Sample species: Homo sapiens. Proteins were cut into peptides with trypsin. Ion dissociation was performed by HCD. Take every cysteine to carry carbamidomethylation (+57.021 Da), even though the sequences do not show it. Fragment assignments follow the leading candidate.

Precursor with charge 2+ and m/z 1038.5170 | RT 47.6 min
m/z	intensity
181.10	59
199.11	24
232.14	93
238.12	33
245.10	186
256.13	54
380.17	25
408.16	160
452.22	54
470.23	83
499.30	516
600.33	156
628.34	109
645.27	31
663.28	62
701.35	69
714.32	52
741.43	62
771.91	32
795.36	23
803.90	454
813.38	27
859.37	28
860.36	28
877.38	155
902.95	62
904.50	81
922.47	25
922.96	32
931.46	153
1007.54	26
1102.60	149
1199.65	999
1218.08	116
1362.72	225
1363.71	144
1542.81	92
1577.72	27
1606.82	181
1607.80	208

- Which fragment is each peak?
  232.14,y2 +GR
499.30,y5 +PGI
628.34,y6 +E
741.43,y7 +L
904.50,y8 +Y
1102.60,y10 +PT
1199.65,y11 +P
600.33,y11++
1362.72,y12 +Y
1606.82,y14 +PM[Oxidation]
803.90,y14++
902.95,y16++ +PT
931.46,y17++ +G
470.23,b5
714.32,b7 +PM[Oxidation]
877.38,b8 +Y
1577.72,b14
1542.81,y14-CH4SO
771.91,y14-CH4SO++
922.47,y17-H2O++
922.96,y17-NH3++
452.22,b5-H2O
813.38,b8-CH4SO
859.37,b8-H2O
181.10,int PT-H2O
199.11,int PT
238.12,int GPT-H2O
245.10,int PM[Oxidation]
256.13,int GPT
408.16,int PM[Oxidation]Y
701.35,int PPTYLE

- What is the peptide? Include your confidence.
  - DVGPTPM[Oxidation]YPPTYLEPGIGR | 0.99

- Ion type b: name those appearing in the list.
  b5, b7, b8 and b14.

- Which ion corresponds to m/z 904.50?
  Peak m/z 904.50 -> y8: the last 8 residues (YLEPGIGR), charge 1+.

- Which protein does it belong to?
  LIM domain-binding protein 1 (LDB1, Q86U70), residues 41 to 59.